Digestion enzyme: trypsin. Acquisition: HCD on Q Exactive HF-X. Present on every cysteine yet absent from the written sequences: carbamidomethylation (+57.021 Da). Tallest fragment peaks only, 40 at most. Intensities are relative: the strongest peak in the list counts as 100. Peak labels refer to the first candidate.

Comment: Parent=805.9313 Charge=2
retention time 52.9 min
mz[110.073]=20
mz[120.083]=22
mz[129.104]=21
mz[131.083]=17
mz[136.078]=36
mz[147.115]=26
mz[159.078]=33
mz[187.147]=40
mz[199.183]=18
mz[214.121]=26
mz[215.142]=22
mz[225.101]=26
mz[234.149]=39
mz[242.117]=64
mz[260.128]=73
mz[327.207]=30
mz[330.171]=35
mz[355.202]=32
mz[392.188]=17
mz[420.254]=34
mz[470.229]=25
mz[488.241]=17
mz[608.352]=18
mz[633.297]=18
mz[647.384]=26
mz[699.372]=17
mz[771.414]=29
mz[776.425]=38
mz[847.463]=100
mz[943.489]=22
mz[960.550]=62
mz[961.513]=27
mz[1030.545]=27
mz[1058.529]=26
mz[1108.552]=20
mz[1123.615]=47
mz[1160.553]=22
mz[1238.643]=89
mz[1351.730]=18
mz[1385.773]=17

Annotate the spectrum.
m/z 847.463: y(8)
m/z 1238.643: y(11)
m/z 260.128: b(3)
m/z 242.117: b(3)-H2O
m/z 960.550: y(9)
m/z 1123.615: y(10)
m/z 187.147: internal-TI-CO
m/z 234.149: y(2)
m/z 776.425: y(7)
m/z 136.078: Y immonium
m/z 330.171: internal-TID
m/z 420.254: y(4)
m/z 159.078: b(2)
m/z 355.202: b(4)-H2O
m/z 647.384: y(6)
m/z 147.115: y(1)
m/z 470.229: b(5)-H2O
m/z 215.142: internal-TI
m/z 129.104: y(1)-H2O
m/z 633.297: b(6)-H2O
m/z 1351.730: y(12)
m/z 488.241: b(5)
m/z 392.188: internal-IDY
m/z 131.083: a(2)

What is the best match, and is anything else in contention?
{"SATIDYLAENLSVSK": "very strong"}
Likely also present: WVHYGLTSTDVVDTAYGYQLK (3+, m/z 806.08): y(5) 608.352, y(6) 771.414, y(9) 1058.529, b(10) 1160.553